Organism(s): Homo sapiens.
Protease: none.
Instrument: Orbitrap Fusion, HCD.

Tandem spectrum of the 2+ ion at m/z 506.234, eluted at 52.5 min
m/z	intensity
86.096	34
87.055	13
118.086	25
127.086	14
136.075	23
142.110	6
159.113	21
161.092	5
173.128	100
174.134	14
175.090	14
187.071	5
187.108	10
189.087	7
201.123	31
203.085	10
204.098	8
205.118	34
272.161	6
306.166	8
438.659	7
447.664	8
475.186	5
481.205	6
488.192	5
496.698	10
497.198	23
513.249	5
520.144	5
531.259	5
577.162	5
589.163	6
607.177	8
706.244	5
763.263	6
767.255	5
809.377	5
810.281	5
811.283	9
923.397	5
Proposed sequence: AMAGSIGGYNA
Est. probability: 90%
Share of listed intensity explained: 25%
Bonds covered: 3 of 10
Protein match: 3-hydroxy-3-methylglutaryl-coenzyme A reductase (HMGCR, P04035)
Position in protein: 741-751
Organism: Homo sapiens
Observed mass: 1010.453 Da
Order not shown by the fragments: A1-M2, A3-I6, G7-Y9, N10-A11
Identified fragments: 86.10 imm L/I, 87.06 imm N, 136.08 imm Y, 175.09 a2, 187.07 y2-NH3, 203.09 b2, 204.10 y2, 481.21 y5, 513.25 b6-H2O, 531.26 b6, 809.38 y9, 923.40 y10-NH3